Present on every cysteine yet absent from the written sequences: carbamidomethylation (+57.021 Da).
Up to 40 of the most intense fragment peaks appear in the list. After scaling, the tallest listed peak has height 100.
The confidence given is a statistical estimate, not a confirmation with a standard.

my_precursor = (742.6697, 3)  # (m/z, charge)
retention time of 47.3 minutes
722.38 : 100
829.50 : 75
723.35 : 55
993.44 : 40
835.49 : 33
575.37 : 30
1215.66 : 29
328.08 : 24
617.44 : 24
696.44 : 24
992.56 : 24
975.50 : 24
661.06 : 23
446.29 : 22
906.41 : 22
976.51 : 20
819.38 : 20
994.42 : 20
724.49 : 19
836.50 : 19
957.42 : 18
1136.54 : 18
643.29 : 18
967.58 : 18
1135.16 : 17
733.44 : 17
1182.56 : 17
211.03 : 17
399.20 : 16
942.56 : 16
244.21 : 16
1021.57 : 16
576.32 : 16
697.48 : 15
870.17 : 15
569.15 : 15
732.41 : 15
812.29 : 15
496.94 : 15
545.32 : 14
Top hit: SGSAHEYSSSPDDAIFQ[Deamidated]SLAR
Chance of being right: 98%
PTMs: deamidation on Q17
Chemical formula: C94H140N26O37
Calculated mass: 2224.9873 Da
Precursor mass error: +0.0 ppm
Intensity explained: 62%
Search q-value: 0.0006
Protein: Carboxypeptidase E (CPE, P16870)
Residues: 263-283
Measured neutral mass: 2224.987 Da
Annotation: 446.29: y4; 569.15: y10^2 or b6; 575.37: y5; 617.44: y11^2; 661.06: y12^2 or b13^2; 696.44: b14^2; 722.38: y6; 723.35: y6+i; 732.41: b7; 819.38: b8; 829.50: y15^2; 835.49: y7; 836.50: y7+i; 906.41: b9; 993.44: b10; 994.42: b10+i; 1021.57: y9; 1136.54: y10; 1215.66: y11-H2O

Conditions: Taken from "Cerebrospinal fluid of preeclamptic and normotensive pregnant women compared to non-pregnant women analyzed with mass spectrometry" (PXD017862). organism=Homo sapiens. Sample details: material: cerebrospinal fluid. Enzyme: trypsin. Acquisition details: instrument Orbitrap Fusion Lumos, fragmentation HCD. The fragment scans are low resolution (about ±0.5 m/z).